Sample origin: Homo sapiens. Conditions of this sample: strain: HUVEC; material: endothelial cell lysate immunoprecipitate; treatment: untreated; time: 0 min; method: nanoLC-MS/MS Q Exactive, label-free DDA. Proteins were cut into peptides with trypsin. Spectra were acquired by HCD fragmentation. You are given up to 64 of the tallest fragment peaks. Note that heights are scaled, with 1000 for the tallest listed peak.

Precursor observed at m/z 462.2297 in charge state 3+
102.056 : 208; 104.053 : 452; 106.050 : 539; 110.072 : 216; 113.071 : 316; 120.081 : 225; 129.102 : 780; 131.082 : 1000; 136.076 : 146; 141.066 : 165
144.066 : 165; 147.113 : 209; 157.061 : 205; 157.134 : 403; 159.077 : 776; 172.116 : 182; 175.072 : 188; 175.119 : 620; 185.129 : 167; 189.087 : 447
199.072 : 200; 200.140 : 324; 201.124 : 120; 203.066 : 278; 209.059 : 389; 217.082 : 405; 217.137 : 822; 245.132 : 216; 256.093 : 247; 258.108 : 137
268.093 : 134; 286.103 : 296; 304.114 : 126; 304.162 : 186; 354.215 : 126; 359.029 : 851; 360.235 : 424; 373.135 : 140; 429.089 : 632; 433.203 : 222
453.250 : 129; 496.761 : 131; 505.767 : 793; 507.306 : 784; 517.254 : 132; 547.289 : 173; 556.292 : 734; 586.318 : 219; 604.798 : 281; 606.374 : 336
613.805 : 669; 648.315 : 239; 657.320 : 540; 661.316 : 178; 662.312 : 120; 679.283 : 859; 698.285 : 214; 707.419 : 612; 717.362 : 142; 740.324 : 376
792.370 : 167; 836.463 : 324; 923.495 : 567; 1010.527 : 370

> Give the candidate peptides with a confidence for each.
ASDTSSETVFGKR
Assignment confidence: 99%

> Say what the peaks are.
{"175.119": "y(1) +R", "360.235": "y(3) +GK", "507.306": "y(4) +F", "606.374": "y(5) +V", "707.419": "y(6) +T", "354.215": "y(6) 2+", "836.463": "y(7) +E", "923.495": "y(8) +S", "1010.527": "y(9) +S", "505.767": "y(9) 2+", "556.292": "y(10) 2+ +T", "613.805": "y(11) 2+ +D", "657.320": "y(12) 2+ +S", "159.077": "b(2) +AS", "453.250": "y(8)-H2O 2+", "496.761": "y(9)-H2O 2+", "547.289": "y(10)-H2O 2+", "604.798": "y(11)-H2O 2+", "648.315": "y(12)-H2O 2+", "141.066": "b(2)-H2O", "256.093": "b(3)-H2O", "131.082": "a(2)", "157.061": "int. SS-H2O", "175.072": "int. SS", "189.087": "int. TS", "199.072": "int. DT-H2O", "201.124": "int. TV", "203.066": "int. SD", "217.082": "int. DT", "286.103": "int. SDT-H2O", "304.114": "int. SDT", "102.056": "imm. E", "120.081": "imm. F"}

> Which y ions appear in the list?
y1, y3, y4, y5, y6, y7, y8, y9, y10, y11 and y12.

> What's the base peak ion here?
That peak, m/z 131.082, is a(2): the first 2 residues (AS), charge 1+, minus CO.

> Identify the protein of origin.
Leucine zipper protein 1 (LUZP1, Q86V48), residues 530 to 542.

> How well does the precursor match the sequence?
The m/z calculates to 462.2283, so the error is +3.1 ppm.